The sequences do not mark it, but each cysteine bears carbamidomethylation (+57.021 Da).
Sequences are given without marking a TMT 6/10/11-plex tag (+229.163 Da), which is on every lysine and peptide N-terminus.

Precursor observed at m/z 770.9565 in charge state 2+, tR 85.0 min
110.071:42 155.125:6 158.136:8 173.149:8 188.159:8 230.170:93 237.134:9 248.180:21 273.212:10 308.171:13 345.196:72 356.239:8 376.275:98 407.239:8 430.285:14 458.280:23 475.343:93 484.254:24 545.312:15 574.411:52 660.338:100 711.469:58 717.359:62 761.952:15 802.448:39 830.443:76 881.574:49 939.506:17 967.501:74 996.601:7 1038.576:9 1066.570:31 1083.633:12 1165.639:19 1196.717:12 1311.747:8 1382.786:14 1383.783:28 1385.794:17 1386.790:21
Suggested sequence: DLSDGIHVVK (firm, 99%)
Mods: only the fixed ones; Elemental formula: C63[13C]8H119N15[15N]2O20; Theoretical neutral mass: 1539.9026 Da; Mass error: -2.7 ppm; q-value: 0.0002; Protein's organism: Mus musculus; Measured neutral mass: 1539.898 Da; Order not fixed by the main ion series: none
Explained peaks:
  110.071 imm. H
  230.170 tag ion
  237.134 HV internal
  308.171 GIH internal
  345.196 b1
  376.275 y1
  407.239 GIHV internal
  430.285 a2
  458.280 b2
  475.343 y2
  484.254 b7²⁺
  545.312 b3
  574.411 y3
  660.338 b4
  711.469 y4
  717.359 b5
  761.952 parent-H2O²⁺
  802.448 a6
  830.443 b6
  881.574 y6
  939.506 a7
  967.501 b7
  996.601 y7
  1038.576 a8
  1066.570 b8
  1083.633 y8
  1165.639 b9
  1196.717 y9

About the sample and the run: Origin (species): Mus musculus. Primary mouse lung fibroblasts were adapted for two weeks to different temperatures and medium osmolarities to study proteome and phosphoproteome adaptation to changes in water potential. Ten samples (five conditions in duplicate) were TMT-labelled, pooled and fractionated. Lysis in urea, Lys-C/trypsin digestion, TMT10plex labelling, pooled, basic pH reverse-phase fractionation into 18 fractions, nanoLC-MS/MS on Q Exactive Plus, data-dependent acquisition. Sample details: material: primary lung fibroblasts; tmt channels: control, hypoosmotic, hyperosmotic, low temperature, high temperature (duplicates) mixed in one run. Proteolysis: trypsin. Fragmentation was done with HCD.